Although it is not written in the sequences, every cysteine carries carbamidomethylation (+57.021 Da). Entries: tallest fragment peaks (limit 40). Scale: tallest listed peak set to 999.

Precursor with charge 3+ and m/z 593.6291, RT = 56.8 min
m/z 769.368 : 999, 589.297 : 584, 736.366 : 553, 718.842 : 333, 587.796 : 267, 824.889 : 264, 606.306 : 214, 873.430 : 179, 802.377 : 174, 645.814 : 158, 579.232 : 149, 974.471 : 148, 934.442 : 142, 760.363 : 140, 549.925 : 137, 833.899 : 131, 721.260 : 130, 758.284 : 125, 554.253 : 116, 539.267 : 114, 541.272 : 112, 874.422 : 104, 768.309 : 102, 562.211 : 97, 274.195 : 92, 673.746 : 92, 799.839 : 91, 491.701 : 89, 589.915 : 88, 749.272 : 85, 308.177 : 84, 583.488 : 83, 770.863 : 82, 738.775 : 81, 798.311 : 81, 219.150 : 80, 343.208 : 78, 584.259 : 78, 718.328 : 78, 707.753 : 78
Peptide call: LQTFDSLTHFPSETR [confident]
Mods: none
Matched intensity: 51%
Backbone bonds with an ion: 7 of 14
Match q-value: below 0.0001
Neutral mass: 1777.865 Da
Stretches of unproven order: L1-Q2, F4-D5, S6-L7, P11-R15
Assignments: {"587.796": "y10++", "589.297": "y5", "718.842": "y12++", "736.366": "y6", "760.363": "y13-H2O++", "769.368": "y13++", "824.889": "y14-NH3++", "873.430": "y7", "974.471": "y8"}

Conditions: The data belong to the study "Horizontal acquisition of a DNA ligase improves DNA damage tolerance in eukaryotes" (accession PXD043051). Sample source (organism): Adineta vaga. Recorded for this sample: material: whole animal soluble protein extract. Cleaved with trypsin. Instrument for these spectra: timsTOF Pro.